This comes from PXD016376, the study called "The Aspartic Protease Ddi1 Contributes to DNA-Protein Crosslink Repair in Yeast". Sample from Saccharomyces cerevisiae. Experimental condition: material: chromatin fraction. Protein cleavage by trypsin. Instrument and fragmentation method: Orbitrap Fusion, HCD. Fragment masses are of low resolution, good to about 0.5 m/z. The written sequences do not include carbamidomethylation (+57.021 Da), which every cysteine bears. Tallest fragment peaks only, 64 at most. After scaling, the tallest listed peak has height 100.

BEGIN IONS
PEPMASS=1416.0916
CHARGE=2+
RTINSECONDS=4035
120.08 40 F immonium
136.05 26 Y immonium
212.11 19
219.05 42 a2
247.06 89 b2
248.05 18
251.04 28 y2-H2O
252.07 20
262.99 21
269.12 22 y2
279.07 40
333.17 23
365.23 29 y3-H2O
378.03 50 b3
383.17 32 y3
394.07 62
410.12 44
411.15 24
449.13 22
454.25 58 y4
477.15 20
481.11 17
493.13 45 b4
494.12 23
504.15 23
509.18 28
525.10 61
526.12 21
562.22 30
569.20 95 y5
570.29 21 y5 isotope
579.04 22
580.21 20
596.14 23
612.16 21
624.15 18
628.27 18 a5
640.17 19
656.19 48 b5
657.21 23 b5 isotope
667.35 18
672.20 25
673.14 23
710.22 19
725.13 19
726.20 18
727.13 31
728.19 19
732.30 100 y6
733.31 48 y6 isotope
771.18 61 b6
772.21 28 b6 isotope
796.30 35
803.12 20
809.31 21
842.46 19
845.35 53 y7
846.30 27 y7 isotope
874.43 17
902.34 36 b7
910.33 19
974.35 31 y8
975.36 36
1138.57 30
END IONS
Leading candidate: VFMDYDMMASPNYEYEIYDANNK[Label:13C(6)15N(2)] (very high, 99%)
Chemical formula: C119[13C]6H175N25[15N]2O42S3 | Explained intensity: 51% | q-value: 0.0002 | Protein match: Aminopeptidase Y (APE3, P37302) | Neutral mass: 2830.169 Da | Order taken from the database: V1-F2, M8-Y15, N22-K23